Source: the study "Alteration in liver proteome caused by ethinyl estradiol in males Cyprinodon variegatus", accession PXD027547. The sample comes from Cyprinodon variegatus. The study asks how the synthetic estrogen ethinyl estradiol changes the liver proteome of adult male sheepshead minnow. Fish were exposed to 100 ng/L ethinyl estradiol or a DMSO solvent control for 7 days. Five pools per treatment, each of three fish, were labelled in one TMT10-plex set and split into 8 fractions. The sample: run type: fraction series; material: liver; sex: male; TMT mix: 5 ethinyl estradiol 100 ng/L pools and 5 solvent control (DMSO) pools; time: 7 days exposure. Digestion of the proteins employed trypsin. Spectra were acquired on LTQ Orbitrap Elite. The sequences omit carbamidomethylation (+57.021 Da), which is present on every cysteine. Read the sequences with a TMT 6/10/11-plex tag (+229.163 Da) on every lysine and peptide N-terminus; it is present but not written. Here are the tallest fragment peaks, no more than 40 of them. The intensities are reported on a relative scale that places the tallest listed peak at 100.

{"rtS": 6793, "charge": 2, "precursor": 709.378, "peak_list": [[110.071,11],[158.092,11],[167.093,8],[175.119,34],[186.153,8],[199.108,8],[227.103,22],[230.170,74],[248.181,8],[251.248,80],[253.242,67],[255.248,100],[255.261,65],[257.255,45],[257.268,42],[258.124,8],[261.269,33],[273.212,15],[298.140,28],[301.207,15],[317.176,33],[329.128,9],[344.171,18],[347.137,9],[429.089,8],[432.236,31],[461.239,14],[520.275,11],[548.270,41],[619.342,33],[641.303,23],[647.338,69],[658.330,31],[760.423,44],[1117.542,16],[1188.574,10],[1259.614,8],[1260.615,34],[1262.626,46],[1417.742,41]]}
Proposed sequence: ACSVIPEAWR (firm, 99%)
Theoretical neutral mass: 1416.7387 Da
Explained intensity: 47%
Cleavages seen: 7 of 9
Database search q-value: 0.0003
Measured neutral mass: 1416.741 Da
Order taken from the database: P6-E7, A8-W9
Annotated peaks: 158.09 y1-NH3, 175.12 y1, 230.17 whole tag, 273.21 a1, 298.14 int PEA, 301.21 b1, 329.13 int CSV-H2O, 344.17 y2-NH3, 347.14 int CSV, 432.24 y3, 461.24 b2, 520.28 a3, 548.27 b3, 619.34 a4, 641.30 y5-NH3, 647.34 b4, 658.33 y5, 760.42 b5, 1117.54 y9, 1417.74 prec